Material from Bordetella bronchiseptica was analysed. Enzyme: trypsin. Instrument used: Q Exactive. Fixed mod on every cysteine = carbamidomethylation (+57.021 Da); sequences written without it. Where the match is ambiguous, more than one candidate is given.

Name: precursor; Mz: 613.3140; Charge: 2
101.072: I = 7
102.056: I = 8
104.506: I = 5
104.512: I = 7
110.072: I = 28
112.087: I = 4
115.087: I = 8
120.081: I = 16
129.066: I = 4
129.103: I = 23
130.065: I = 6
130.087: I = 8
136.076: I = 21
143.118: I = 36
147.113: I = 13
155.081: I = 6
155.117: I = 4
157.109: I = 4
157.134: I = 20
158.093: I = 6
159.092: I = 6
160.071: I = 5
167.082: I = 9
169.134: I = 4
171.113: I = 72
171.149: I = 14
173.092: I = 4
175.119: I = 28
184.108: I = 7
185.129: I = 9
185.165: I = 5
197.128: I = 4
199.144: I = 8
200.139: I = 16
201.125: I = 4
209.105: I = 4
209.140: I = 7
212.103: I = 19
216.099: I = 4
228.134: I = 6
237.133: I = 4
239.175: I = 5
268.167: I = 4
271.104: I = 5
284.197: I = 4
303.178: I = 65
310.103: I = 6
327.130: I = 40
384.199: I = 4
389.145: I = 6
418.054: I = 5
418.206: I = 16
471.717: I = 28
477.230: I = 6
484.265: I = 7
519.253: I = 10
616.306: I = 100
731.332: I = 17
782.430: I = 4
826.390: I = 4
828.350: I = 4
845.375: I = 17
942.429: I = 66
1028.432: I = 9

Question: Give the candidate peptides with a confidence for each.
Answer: VAIPNDPTN[Deamidated]GAR
Estimated probability: 99%

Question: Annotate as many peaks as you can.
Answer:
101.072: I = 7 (internal GA-CO)
102.056: I = 8 (unknown)
104.506: I = 5 (unknown)
104.512: I = 7 (unknown)
110.072: I = 28 (unknown)
112.087: I = 4 (immonium R-NH3)
115.087: I = 8 (unknown)
120.081: I = 16 (unknown)
129.066: I = 4 (internal GA)
129.103: I = 23 (unknown)
130.065: I = 6 (unknown)
130.087: I = 8 (unknown)
136.076: I = 21 (unknown)
143.118: I = 36 (a2)
147.113: I = 13 (unknown)
155.081: I = 6 (unknown)
155.117: I = 4 (unknown)
157.109: I = 4 (y1-H2O)
157.134: I = 20 (internal AI-CO)
158.093: I = 6 (y1-NH3)
159.092: I = 6 (unknown)
160.071: I = 5 (unknown)
167.082: I = 9 (unknown)
169.134: I = 4 (unknown)
171.113: I = 72 (b2)
171.149: I = 14 (unknown)
173.092: I = 4 (unknown)
175.119: I = 28 (y1)
184.108: I = 7 (internal PN-CO)
185.129: I = 9 (internal AI)
185.165: I = 5 (unknown)
197.128: I = 4 (unknown)
199.144: I = 8 (unknown)
200.139: I = 16 (unknown)
201.125: I = 4 (unknown)
209.105: I = 4 (unknown)
209.140: I = 7 (unknown)
212.103: I = 19 (internal PN)
216.099: I = 4 (unknown)
228.134: I = 6 (unknown)
237.133: I = 4 (unknown)
239.175: I = 5 (unknown)
268.167: I = 4 (unknown)
271.104: I = 5 (unknown)
284.197: I = 4 (b3)
303.178: I = 65 (y3)
310.103: I = 6 (unknown)
327.130: I = 40 (internal PND)
384.199: I = 4 (unknown)
389.145: I = 6 (unknown)
418.054: I = 5 (unknown)
418.206: I = 16 (y4)
471.717: I = 28 (y9 2+)
477.230: I = 6 (unknown)
484.265: I = 7 (unknown)
519.253: I = 10 (y5)
616.306: I = 100 (y6)
731.332: I = 17 (y7)
782.430: I = 4 (unknown)
826.390: I = 4 (unknown)
828.350: I = 4 (y8-NH3)
845.375: I = 17 (y8)
942.429: I = 66 (y9)
1028.432: I = 9 (unknown)

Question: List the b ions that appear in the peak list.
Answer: b2 and b3.